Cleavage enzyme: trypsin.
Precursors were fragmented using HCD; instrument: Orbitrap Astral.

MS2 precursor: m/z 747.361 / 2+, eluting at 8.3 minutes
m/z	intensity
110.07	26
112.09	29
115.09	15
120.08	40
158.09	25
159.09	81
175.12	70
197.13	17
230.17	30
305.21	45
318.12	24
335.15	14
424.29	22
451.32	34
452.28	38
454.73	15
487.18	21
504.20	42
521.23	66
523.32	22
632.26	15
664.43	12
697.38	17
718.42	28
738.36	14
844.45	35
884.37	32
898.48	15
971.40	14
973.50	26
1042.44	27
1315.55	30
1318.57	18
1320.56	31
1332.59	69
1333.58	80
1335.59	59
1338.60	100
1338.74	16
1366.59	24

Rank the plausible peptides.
{"[TMTpro]-FASSFEWC[Carbamidomethyl]R": "high, 99%"}

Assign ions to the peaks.
112.09 = immonium R-NH3; 120.08 = immonium F; 158.09 = y1-NH3; 159.09 = immonium W; 175.12 = y1; 305.21 = intact tag; 318.12 = y2-NH3; 335.15 = y2; 424.29 = a1; 452.28 = b1; 504.20 = y3-NH3; 521.23 = y3; 523.32 = b2; 632.26 = y4-H2O; 697.38 = b4; 738.36 = precursor-H2O++; 844.45 = b5; 884.37 = y6; 971.40 = y7; 973.50 = b6; 1042.44 = y8

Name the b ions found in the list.
b1, b2, b4, b5 and b6.

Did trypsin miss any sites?
No, none.

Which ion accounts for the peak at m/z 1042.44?
m/z 1042.44, ion y8, the last 8 residues (ASSFEWCR), charge 1+.

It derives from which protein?
F-box only protein 2 (FBXO2, Q9UK22), residues 169 to 177.